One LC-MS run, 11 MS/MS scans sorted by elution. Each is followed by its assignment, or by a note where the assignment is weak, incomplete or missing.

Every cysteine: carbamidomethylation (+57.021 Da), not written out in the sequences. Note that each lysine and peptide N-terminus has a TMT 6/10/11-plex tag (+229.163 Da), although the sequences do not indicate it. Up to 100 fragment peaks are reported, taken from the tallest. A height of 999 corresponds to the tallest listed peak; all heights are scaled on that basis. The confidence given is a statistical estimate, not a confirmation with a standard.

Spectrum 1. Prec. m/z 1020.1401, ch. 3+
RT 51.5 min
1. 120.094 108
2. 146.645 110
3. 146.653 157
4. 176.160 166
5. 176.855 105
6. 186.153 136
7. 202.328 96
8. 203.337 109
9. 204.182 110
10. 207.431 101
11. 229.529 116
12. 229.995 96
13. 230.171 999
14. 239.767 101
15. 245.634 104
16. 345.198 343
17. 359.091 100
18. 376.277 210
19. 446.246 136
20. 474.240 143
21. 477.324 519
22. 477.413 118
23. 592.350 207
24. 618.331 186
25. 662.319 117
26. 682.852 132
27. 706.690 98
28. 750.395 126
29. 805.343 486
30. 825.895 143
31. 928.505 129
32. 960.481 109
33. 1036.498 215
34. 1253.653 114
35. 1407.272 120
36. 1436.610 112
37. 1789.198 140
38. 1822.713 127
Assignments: 230.17 (cleaved tag) | 345.20 (b1) | 376.28 (y1) | 446.25 (a2) | 474.24 (b2) | 477.32 (y2) | 592.35 (y3) | 805.34 (b5) | 825.90 (b10(2+)) | 1036.50 (y7)
Sequence: DESEDTKEEEEGGEGEEEDTK
Estimated probability: 90%
Precursor mass error: +3.5 ppm
Backbone bonds with an ion: 8 of 20
Taxon: Mus musculus

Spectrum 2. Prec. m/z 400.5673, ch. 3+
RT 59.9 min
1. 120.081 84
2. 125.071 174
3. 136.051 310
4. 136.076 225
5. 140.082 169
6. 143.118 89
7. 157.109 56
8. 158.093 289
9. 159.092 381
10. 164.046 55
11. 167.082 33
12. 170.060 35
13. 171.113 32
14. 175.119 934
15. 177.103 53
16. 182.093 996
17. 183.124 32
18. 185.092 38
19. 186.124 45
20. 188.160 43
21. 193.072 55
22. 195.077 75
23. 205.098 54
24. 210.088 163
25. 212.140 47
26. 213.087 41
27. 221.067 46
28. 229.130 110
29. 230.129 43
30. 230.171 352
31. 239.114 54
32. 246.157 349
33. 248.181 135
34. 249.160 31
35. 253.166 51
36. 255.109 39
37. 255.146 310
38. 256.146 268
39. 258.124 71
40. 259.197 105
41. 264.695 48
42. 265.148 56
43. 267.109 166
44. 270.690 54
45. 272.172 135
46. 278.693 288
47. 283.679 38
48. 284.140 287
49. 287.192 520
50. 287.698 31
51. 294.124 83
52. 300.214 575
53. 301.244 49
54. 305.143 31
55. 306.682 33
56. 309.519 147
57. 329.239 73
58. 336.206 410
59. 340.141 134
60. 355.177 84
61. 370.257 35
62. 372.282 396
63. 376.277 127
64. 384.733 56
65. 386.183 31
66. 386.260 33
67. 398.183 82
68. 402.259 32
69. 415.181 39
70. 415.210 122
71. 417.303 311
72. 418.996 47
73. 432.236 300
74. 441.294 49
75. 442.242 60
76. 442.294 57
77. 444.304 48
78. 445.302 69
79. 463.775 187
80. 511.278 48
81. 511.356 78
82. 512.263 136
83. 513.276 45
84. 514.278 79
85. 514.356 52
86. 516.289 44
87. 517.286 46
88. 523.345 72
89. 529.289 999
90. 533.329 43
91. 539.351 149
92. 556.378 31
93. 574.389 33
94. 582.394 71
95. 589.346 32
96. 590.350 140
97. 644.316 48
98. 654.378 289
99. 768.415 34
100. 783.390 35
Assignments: 157.11 (y1-H2O) | 158.09 (y1-NH3) | 159.09 (imm(W)) | 175.12 (y1) | 185.09 (internal DP-CO) | 213.09 (internal DP) | 229.13 (y2-NH3) | 230.13 (internal WA-CO) | 230.17 (cleaved tag) | 246.16 (y2) | 256.15 (internal PW-CO) | 258.12 (internal WA) | 259.20 (a1) | 265.15 (y4(2+)) | 278.69 (b3(2+)) | 284.14 (internal PW) | 287.19 (b1) | 336.21 (b4(2+)) | 355.18 (internal PWA) | 372.28 (a2) | 384.73 (b5(2+)) | 415.21 (y3-NH3) | 432.24 (y3) | 511.28 (y4-H2O) | 512.26 (y4-NH3) | 529.29 (y4) | 539.35 (b3-NH3) | 556.38 (b3) | 644.32 (y5) | 654.38 (b4-NH3) | 783.39 (y6-NH3)
Sequence: GLRDPWAR
Estimated probability: 99%
Precursor mass error: +2.2 ppm
Backbone bonds with an ion: 6 of 7
Taxon: Mus musculus

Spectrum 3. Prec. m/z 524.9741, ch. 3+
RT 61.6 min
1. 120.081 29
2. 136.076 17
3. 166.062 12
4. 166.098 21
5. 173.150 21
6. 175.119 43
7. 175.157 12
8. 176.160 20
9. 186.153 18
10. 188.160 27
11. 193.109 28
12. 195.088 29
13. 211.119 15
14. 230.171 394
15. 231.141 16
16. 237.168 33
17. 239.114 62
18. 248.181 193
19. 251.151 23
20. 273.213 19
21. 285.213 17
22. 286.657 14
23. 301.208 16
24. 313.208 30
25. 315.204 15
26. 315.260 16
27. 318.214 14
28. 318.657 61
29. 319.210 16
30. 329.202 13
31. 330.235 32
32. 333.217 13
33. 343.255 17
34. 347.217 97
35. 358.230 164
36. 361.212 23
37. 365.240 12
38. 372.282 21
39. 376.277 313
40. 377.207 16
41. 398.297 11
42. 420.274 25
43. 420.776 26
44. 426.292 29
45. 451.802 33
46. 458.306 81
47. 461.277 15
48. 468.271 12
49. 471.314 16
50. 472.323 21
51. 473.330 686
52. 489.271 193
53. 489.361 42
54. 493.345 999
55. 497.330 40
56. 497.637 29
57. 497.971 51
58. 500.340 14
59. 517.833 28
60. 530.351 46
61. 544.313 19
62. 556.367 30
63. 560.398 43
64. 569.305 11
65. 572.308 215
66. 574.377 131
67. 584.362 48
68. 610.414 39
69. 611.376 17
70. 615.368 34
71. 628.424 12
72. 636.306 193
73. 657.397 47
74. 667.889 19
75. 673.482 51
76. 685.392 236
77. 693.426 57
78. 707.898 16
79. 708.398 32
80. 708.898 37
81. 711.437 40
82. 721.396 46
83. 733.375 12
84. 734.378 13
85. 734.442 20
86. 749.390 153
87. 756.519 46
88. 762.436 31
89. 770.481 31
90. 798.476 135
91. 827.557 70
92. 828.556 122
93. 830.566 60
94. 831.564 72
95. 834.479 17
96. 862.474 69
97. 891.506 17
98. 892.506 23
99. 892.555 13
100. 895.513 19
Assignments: 230.17 (cleaved tag) | 237.17 (y2(2+)) | 313.21 (y6(3+)) | 330.24 (a1) | 347.22 (y4-H2O(2+)) | 358.23 (b1) | 376.28 (y1) | 461.28 (a2) | 473.33 (y2) | 489.27 (b2) | 556.37 (y3-H2O) | 572.31 (b3-CH4SO) | 574.38 (y3) | 636.31 (b3) | 685.39 (b4-CH4SO) | 693.43 (y4-H2O) | 711.44 (y4) | 721.40 (a4) | 749.39 (b4) | 798.48 (b5-CH4SO) | 834.48 (a5) | 862.47 (b5)
Sequence: QMM[+15.9949]LIHTPK
Estimated probability: 98%
Precursor mass error: +4.5 ppm
Backbone bonds with an ion: 8 of 8

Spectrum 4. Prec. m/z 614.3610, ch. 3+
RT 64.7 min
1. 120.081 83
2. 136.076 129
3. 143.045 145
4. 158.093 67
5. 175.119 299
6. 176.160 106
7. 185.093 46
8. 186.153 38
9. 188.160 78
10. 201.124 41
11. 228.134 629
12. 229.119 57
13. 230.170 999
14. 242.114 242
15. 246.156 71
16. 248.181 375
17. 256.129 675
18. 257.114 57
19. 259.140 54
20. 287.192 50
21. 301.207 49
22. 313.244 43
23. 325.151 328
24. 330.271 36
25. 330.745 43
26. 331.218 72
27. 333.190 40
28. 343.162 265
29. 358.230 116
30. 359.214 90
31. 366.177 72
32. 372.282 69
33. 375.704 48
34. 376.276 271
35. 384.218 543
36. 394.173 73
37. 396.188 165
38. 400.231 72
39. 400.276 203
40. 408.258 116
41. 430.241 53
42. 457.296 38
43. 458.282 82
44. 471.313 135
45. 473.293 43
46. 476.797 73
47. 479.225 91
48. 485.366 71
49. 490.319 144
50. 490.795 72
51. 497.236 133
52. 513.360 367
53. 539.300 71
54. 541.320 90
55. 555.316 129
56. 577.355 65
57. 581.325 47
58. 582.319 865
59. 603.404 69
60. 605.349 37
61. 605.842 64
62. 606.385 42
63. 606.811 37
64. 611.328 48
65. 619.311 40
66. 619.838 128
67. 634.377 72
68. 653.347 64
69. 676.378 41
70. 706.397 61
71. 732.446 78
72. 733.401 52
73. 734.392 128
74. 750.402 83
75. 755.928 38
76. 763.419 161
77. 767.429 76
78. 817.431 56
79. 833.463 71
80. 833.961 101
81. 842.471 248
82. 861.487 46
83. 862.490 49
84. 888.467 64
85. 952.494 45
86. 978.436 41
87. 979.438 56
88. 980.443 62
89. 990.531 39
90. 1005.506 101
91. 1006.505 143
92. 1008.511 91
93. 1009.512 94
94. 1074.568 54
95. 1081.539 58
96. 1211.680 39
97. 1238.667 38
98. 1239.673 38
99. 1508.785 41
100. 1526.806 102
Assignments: 136.08 (imm(Y)) | 230.17 (cleaved tag) | 331.22 (b1) | 376.28 (y1) | 473.29 (y2-NH3) | 490.32 (y2) | 490.80 (b4(2+)) | 555.32 (b5(2+)) | 603.40 (y3) | 611.33 (b6-NH3(2+)) | 619.84 (b6(2+)) | 676.38 (b7(2+)) | 732.45 (y4) | 733.40 (b8(2+)) | 755.93 (y8(2+)) | 861.49 (y5) | 862.49 (y5 isotope) | 990.53 (y6) | 1238.67 (b6) | 1239.67 (b6 isotope)
Sequence: TKYEEEINK
Estimated probability: 90%
Precursor mass error: +3.3 ppm
Backbone bonds with an ion: 7 of 8
Taxon: Mus musculus

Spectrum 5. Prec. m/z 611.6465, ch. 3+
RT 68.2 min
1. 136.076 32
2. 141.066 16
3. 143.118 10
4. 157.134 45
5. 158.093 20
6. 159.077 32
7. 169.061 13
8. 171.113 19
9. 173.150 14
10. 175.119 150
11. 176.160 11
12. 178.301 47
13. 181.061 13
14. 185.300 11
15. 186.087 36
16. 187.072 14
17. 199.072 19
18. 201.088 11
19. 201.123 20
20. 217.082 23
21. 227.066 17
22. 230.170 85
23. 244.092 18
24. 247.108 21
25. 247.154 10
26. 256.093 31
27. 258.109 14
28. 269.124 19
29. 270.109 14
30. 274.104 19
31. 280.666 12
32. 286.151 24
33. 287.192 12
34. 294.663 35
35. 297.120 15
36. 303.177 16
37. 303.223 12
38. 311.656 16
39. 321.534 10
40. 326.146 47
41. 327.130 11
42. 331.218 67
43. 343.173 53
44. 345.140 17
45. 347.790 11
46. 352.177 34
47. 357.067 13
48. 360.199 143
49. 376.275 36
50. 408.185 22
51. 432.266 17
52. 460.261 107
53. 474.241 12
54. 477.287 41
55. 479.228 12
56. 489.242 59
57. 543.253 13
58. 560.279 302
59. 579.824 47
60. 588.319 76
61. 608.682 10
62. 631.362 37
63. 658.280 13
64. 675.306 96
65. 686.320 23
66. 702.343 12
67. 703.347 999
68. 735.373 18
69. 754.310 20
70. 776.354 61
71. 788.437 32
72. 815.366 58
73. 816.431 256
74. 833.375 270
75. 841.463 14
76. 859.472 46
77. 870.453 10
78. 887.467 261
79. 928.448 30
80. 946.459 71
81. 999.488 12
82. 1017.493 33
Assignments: 141.07 (internal GT-H2O) | 143.12 (internal LG-CO) | 158.09 (y1-NH3) | 159.08 (internal GT) | 171.11 (internal LG) | 175.12 (y1) | 186.09 (internal GQ) | 187.07 (internal DA) | 199.07 (internal TD-H2O) | 201.09 (internal AE) | 217.08 (internal TD) | 230.17 (cleaved tag) | 244.09 (internal QD) | 256.09 (internal GTD-H2O) | 258.11 (internal EQ) | 274.10 (internal GTD) | 286.15 (y2-NH3) | 303.18 (y2) | 303.22 (a1) | 331.22 (b1) | 343.17 (y3-NH3) | 345.14 (internal GTDA) | 360.20 (y3) | 408.19 (y8-H2O(2+)) | 432.27 (a2) | 460.26 (b2) | 489.24 (y4) | 543.25 (y5-NH3) | 560.28 (y5) | 588.32 (b3) | 658.28 (y6-NH3) | 675.31 (y6) | 686.32 (b4-NH3) | 703.35 (b4) | 776.35 (y7) | 788.44 (a5) | 815.37 (y8-H2O) | 816.43 (b5) | 833.38 (y8) | 859.47 (a6) | 887.47 (b6) | 928.45 (y9-H2O) | 946.46 (y9) | 999.49 (y10-H2O) | 1017.49 (y10)
Sequence: TEQDLALGTDAEGQR
Estimated probability: 99%
Precursor mass error: +3.4 ppm
Backbone bonds with an ion: 14 of 14
Taxon: Mus musculus

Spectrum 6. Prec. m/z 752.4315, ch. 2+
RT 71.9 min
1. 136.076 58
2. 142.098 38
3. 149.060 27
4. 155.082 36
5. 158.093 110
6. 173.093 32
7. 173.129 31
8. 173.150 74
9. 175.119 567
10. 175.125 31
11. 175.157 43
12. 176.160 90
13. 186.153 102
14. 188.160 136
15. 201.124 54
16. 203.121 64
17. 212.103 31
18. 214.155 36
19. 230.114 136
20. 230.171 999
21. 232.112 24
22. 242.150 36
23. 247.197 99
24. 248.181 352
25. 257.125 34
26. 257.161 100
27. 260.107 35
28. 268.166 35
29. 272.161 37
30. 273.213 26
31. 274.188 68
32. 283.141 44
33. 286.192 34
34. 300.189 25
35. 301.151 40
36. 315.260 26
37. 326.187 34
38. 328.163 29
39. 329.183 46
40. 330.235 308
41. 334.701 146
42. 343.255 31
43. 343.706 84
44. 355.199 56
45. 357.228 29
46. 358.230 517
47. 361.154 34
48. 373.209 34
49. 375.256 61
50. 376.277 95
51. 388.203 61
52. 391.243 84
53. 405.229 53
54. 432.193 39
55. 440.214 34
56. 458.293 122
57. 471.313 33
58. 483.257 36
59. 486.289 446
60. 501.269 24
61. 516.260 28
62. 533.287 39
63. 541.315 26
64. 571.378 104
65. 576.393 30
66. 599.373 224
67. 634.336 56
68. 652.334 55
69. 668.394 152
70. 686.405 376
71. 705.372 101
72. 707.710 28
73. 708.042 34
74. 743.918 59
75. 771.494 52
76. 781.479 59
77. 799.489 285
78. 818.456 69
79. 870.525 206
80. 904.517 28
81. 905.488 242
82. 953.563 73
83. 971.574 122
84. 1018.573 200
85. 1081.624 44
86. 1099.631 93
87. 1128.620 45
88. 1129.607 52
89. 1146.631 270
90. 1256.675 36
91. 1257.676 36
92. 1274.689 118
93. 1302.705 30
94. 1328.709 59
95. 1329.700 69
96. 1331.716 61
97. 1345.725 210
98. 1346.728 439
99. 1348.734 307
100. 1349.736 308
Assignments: 155.08 (internal AT-H2O) | 158.09 (y1-NH3) | 173.09 (internal AT) | 173.13 (internal IS-CO) | 175.12 (y1) | 201.12 (internal IS) | 212.10 (internal TQ-H2O) | 214.16 (internal QI-CO) | 230.11 (internal TQ) | 230.17 (cleaved tag) | 232.11 (internal QM-CO) | 242.15 (internal QI) | 257.16 (y2-NH3) | 260.11 (internal QM) | 272.16 (internal SLA) | 274.19 (y2) | 283.14 (internal ATQ-H2O) | 301.15 (internal ATQ) | 329.18 (internal QIS) | 330.24 (a1) | 358.23 (b1) | 361.15 (internal TQM) | 373.21 (internal SLAT) | 388.20 (y3-NH3) | 405.23 (y3) | 432.19 (internal ATQM) | 458.29 (a2) | 486.29 (b2) | 516.26 (y4-NH3) | 533.29 (y4) | 571.38 (a3) | 599.37 (b3) | 634.34 (y5) | 668.39 (b4-H2O) | 686.41 (b4) | 705.37 (y6) | 743.92 (precursor-NH3(2+)) | 771.49 (a5) | 781.48 (b5-H2O) | 799.49 (b5) | 818.46 (y7) | 870.53 (b6) | 905.49 (y8) | 953.56 (b7-H2O) | 971.57 (b7) | 1018.57 (y9) | 1081.62 (b8-H2O) | 1099.63 (b8) | 1128.62 (y10-H2O) | 1129.61 (y10-NH3) | 1146.63 (y10)
Sequence: QQISLATQMVR
Estimated probability: 99%
Precursor mass error: +2.8 ppm
Backbone bonds with an ion: 10 of 10
Taxon: Mus musculus

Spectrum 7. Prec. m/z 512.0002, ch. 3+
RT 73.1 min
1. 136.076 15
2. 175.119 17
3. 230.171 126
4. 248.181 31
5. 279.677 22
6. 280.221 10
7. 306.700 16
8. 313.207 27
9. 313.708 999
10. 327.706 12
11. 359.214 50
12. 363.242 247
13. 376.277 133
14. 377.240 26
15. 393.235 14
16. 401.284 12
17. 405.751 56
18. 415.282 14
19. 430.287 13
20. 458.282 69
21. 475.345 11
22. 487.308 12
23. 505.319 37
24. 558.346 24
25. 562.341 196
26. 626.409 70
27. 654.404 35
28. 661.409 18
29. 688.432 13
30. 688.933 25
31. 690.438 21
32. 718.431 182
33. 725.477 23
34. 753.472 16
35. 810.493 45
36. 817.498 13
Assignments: 230.17 (cleaved tag) | 376.28 (y1) | 415.28 (b3(2+))
Sequence: KLELESK
Estimated probability: 45%
Other candidates: ISKLEEK, 15%; KLELSEK, 10%

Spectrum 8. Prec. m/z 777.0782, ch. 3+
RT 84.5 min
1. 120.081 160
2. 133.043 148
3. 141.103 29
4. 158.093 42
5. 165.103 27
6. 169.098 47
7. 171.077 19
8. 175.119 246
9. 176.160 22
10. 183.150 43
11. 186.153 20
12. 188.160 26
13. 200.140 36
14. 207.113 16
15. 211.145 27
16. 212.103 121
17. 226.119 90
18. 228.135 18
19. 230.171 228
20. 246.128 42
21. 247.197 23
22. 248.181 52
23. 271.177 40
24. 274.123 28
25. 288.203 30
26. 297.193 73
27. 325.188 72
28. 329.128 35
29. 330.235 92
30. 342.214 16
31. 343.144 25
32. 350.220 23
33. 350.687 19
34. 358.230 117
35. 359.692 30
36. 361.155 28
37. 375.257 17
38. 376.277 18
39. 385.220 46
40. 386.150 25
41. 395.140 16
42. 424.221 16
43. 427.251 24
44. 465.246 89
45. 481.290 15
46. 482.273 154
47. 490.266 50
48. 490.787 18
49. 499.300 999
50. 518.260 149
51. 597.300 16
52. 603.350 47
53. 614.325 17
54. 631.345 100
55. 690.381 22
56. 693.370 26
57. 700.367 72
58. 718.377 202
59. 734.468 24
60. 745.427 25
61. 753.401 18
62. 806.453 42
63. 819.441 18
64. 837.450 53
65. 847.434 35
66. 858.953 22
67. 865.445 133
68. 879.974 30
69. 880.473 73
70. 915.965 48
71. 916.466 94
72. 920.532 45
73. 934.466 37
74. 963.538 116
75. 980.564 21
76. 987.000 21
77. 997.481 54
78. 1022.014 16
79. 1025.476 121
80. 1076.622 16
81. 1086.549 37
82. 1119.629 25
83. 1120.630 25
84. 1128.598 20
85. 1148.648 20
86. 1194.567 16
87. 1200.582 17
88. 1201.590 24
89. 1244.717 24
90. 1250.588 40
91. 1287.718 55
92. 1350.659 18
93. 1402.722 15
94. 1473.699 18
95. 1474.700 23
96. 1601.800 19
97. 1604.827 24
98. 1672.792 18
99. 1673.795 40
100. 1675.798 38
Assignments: 120.08 (imm(F)) | 133.04 (imm(C(cam))) | 141.10 (internal PA-CO) | 158.09 (y1-NH3) | 169.10 (internal PA) | 175.12 (y1) | 183.15 (internal PI-CO) | 200.14 (internal NI-CO) | 211.15 (internal PI) | 212.10 (internal PN) | 226.12 (internal PAG) | 228.14 (internal NI) | 230.17 (cleaved tag) | 246.13 (internal CL-CO) | 271.18 (y2-NH3) | 274.12 (internal CL) | 288.20 (y2) | 325.19 (internal PNI) | 329.13 (internal CPA) | 330.24 (a1) | 343.14 (internal CLS-H2O) | 358.23 (b1) | 361.16 (internal CLS) | 385.22 (y3-NH3) | 386.15 (internal CPAG) | 395.14 (internal SFC) | 481.29 (y4-H2O) | 482.27 (y4-NH3) | 490.27 (a2) | 490.79 (y8(2+)) | 499.30 (y4) | 518.26 (b2) | 597.30 (y5-NH3) | 603.35 (a3) | 614.33 (y5) | 631.35 (b3) | 690.38 (a4) | 693.37 (internal PIRDPN) | 700.37 (b4-H2O) | 718.38 (b4) | 753.40 (y6-NH3) | 837.45 (a5) | 847.43 (b5-H2O) | 865.45 (b5) | 915.97 (b14(2+)) | 916.47 (b14(2+) isotope) | 963.54 (y8-NH3) | 980.56 (y8) | 997.48 (a6) | 1025.48 (b6) | 1119.63 (y10-NH3) | 1120.63 (y10-NH3 isotope) | 1250.59 (b9) | 1287.72 (y12-NH3)
Sequence: QCLSFCPAGVPIRDPNIR
Estimated probability: 99%
Precursor mass error: +4.0 ppm
Backbone bonds with an ion: 12 of 17
Taxon: Mus musculus

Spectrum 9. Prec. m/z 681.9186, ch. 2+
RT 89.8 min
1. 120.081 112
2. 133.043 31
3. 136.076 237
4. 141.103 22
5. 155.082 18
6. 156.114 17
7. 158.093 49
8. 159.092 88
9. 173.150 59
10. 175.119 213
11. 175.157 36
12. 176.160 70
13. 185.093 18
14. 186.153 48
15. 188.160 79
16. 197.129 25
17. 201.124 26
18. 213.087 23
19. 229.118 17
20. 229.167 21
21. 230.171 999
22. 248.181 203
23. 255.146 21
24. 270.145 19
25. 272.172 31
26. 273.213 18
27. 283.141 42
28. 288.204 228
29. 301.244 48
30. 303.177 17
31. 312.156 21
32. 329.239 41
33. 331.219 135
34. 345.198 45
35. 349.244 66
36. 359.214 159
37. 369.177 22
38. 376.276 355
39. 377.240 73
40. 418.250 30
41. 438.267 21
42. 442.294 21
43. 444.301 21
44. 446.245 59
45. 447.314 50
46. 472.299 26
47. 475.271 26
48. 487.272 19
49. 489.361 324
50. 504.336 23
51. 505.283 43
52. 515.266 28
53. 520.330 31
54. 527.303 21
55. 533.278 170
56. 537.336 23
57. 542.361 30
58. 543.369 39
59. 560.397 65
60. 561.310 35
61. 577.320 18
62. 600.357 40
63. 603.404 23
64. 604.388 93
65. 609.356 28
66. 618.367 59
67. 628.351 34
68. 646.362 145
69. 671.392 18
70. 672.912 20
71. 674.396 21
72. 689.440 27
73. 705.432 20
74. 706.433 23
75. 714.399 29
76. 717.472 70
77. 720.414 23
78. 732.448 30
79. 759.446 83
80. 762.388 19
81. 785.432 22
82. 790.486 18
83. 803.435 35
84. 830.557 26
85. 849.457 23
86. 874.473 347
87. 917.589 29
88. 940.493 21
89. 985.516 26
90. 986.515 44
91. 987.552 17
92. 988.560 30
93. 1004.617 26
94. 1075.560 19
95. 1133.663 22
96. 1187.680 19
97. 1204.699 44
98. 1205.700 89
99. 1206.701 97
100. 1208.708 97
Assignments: 230.17 (cleaved tag) | 331.22 (a1) | 359.21 (b1) | 376.28 (y1) | 418.25 (a2) | 446.25 (b2) | 489.36 (y2) | 505.28 (a3) | 515.27 (b3-H2O) | 533.28 (b3) | 604.39 (y3) | 618.37 (a4) | 628.35 (b4-H2O) | 646.36 (b4) | 672.91 (precursor-H2O(2+)) | 717.47 (y4) | 759.45 (b5) | 830.56 (y5) | 874.47 (b6) | 917.59 (y6) | 987.55 (b7) | 1004.62 (y7)
Sequence: ESSLIDLK
Estimated probability: 99%
Precursor mass error: +4.0 ppm
Backbone bonds with an ion: 7 of 7
Taxon: Mus musculus

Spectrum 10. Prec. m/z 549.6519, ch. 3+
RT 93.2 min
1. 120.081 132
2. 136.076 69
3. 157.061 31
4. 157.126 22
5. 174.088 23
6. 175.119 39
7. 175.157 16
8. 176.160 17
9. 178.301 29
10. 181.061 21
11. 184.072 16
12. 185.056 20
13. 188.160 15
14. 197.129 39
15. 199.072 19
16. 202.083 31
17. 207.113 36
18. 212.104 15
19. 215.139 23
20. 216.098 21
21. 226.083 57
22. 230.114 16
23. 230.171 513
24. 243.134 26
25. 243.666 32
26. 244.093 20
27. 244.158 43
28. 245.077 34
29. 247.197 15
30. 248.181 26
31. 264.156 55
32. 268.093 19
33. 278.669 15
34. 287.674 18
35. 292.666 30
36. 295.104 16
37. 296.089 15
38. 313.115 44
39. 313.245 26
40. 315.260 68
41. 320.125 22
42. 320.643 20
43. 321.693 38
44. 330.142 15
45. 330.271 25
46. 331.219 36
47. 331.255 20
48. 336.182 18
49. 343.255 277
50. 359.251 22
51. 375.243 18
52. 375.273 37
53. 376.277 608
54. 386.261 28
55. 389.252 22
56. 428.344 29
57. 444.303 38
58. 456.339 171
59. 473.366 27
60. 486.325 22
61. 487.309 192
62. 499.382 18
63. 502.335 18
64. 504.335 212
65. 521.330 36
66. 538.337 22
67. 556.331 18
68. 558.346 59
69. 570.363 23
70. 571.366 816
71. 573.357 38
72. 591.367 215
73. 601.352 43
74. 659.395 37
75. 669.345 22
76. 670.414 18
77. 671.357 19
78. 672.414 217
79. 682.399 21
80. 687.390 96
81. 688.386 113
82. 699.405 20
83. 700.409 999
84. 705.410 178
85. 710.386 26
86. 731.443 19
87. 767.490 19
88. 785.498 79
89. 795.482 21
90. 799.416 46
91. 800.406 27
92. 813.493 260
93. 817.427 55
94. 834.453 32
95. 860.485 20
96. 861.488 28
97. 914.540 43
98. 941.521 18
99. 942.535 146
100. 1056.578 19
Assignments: 174.09 (internal NS-CO) | 184.07 (internal NS-H2O) | 202.08 (internal NS) | 215.14 (internal EL-CO) | 216.10 (internal SQ) | 226.08 (internal EN-H2O) | 230.17 (cleaved tag) | 243.13 (internal EL) | 244.09 (internal EN) | 244.16 (y2-NH3(2+)) | 245.08 (internal DE) | 287.67 (y3-NH3(2+)) | 315.26 (a1) | 330.14 (internal NSQ) | 343.26 (b1) | 359.25 (y1-NH3) | 376.28 (y1) | 428.34 (a2) | 456.34 (b2) | 486.33 (y2-H2O) | 487.31 (y2-NH3) | 504.34 (y2) | 571.37 (b3) | 573.36 (y3-H2O) | 591.37 (y3) | 672.41 (a4) | 682.40 (b4-H2O) | 688.39 (y4-NH3) | 700.41 (b4) | 705.41 (y4) | 785.50 (a5) | 795.48 (b5-H2O) | 813.49 (b5) | 817.43 (y5-NH3) | 834.45 (y5) | 914.54 (a6) | 942.54 (b6) | 1056.58 (b7)
Sequence: LIDELENSQK
Estimated probability: 99%
Precursor mass error: +2.8 ppm
Backbone bonds with an ion: 9 of 9
Taxon: Mus musculus

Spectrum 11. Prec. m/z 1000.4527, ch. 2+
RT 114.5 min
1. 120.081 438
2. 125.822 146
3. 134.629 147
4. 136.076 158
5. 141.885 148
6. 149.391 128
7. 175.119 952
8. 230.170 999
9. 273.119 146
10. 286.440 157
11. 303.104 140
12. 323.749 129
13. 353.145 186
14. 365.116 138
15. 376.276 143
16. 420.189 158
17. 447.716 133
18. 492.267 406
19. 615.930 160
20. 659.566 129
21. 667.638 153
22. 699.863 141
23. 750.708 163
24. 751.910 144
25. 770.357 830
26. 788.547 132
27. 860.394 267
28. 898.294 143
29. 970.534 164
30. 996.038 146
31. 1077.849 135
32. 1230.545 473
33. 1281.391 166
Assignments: 120.08 (imm(F)) | 136.08 (imm(Y)) | 175.12 (y1) | 230.17 (cleaved tag) | 273.12 (y2-NH3) | 420.19 (y3-NH3) | 492.27 (b2) | 770.36 (b4) | 860.39 (y6) | 1230.55 (y10)
Sequence: FDYDPGTDEFFFDR
Estimated probability: 90%
Precursor mass error: +3.5 ppm
Backbone bonds with an ion: 4 of 13
Taxon: Mus musculus

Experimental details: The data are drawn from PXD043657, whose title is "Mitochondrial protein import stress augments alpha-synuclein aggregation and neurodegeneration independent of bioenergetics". The sample was taken from Mus musculus. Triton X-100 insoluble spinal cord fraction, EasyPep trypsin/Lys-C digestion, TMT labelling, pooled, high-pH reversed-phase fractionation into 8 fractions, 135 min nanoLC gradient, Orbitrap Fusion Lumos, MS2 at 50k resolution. The sample: material: spinal cord, Triton X-100 insoluble fraction; extract: 0.5% Triton X-100 insoluble fraction. Protein cleavage by trypsin. For these measurements the instrument was Orbitrap Fusion Lumos.